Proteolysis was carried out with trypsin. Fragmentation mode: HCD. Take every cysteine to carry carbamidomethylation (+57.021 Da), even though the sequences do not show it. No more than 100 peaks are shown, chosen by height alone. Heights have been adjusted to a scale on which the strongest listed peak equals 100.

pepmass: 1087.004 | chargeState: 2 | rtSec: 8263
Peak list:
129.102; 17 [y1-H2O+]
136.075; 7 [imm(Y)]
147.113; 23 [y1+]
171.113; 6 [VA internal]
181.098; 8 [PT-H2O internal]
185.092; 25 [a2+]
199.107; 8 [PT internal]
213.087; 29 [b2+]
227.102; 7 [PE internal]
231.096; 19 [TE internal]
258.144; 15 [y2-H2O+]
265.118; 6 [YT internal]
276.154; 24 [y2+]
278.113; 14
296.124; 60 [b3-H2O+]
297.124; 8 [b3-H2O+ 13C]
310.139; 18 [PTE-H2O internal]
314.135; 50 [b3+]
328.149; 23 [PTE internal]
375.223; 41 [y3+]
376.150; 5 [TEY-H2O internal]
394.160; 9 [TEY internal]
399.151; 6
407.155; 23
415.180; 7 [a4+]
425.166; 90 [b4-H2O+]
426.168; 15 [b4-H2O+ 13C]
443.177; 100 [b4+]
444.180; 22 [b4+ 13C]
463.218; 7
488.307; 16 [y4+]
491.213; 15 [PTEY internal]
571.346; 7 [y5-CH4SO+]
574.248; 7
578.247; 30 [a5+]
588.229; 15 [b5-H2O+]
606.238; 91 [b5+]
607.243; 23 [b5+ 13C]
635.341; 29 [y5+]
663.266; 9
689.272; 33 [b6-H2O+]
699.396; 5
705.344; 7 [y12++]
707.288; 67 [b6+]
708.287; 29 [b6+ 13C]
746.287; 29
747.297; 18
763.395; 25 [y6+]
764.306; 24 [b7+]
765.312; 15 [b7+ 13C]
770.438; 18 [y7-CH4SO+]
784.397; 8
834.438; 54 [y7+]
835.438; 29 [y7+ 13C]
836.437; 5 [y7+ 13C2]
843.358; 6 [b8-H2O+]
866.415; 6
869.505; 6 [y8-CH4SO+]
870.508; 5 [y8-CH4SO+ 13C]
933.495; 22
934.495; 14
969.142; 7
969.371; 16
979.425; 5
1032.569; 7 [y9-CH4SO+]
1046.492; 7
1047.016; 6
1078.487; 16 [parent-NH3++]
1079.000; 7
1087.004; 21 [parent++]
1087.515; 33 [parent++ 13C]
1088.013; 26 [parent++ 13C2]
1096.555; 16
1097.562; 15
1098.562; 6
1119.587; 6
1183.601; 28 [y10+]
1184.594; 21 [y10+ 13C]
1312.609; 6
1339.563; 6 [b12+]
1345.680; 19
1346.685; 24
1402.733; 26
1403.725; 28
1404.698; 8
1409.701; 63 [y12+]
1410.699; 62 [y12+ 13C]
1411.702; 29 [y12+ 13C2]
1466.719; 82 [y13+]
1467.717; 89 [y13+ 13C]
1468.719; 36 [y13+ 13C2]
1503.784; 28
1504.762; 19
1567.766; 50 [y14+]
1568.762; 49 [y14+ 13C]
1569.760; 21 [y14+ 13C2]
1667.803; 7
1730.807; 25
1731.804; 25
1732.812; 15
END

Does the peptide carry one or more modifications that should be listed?
Yes, it carries oxidation on M15.

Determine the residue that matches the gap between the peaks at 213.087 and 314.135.
The spacing comes out at 101.048. That corresponds to threonine (T), residue mass 101.048.

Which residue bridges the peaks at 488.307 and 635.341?
Spacing 147.034 -> methionine (M) with oxidation, residue mass 147.035.

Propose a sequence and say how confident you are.
DPTEYTGPESYVAQM(ox)IVEK
Confidence: 99%
Other contenders: none close

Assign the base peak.
That's b4+ at m/z 443.177, in other words the first 4 residues (DPTE), charge 1+.

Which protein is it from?
Inositol 1,4,5-trisphosphate-gated calcium channel ITPR2 (ITPR2, Q14571), residues 2603 to 2621.